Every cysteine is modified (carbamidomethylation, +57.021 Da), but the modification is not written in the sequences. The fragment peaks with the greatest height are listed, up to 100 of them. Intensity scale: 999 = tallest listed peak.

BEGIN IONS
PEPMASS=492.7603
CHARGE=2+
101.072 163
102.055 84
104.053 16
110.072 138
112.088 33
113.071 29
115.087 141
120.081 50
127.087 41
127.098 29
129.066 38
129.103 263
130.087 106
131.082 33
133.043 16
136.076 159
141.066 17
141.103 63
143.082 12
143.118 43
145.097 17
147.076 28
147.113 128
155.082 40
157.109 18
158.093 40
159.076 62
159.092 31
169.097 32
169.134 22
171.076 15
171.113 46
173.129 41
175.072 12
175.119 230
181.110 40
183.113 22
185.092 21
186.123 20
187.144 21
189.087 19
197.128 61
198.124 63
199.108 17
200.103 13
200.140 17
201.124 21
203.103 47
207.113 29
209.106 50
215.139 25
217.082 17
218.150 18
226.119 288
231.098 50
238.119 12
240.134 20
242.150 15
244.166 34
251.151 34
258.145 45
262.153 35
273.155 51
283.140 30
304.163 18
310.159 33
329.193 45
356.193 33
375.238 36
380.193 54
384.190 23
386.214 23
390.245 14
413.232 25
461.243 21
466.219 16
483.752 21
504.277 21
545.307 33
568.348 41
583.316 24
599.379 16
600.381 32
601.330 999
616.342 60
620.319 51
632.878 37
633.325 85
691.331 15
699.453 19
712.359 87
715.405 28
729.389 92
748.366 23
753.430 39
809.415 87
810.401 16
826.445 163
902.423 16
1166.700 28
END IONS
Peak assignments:
* 601.33 = y5+
* 175.12 = y1+
* 826.45 = y7+
* 101.07 = imm. Q
* 729.39 = y6+
* 809.42 = y7-NH3+
* 712.36 = y6-NH3+
* 102.06 = imm. E
* 159.08 = b2+
* 380.19 = internal GPQP
* 158.09 = y1-NH3+
* 375.24 = y3+
* 262.15 = y2+
* 131.08 = a2+
* 112.09 = imm. R-NH3
* 356.19 = y6-H2O++
* 283.14 = internal GPQ
* 583.32 = y5-H2O+
* 384.19 = b4+
* 504.28 = y4+
* 483.75 = prec-H2O++
* 157.11 = y1-H2O+
* 141.07 = b2-H2O+
* 810.40 = b8+
* 238.12 = b3-H2O+
Top hit: TGPQPELSR 99%
Molecular formula: C41H69N13O15
Calculated monoisotopic mass: 983.5036 Da
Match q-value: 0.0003
From protein: AMP deaminase, putative (Tb11.01.7390, Q381L1)
Location: 26-34
Organism: Trypanosoma brucei

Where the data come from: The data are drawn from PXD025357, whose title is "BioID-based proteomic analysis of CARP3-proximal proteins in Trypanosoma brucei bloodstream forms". The sample material stems from Trypanosoma brucei. Conditions of this sample: material: cells; time: bloodstream form. Proteolysis was carried out with trypsin. Instrument used: Q Exactive. Fragment m/z values are singly charged equivalents where a charge could be assigned, and as recorded otherwise.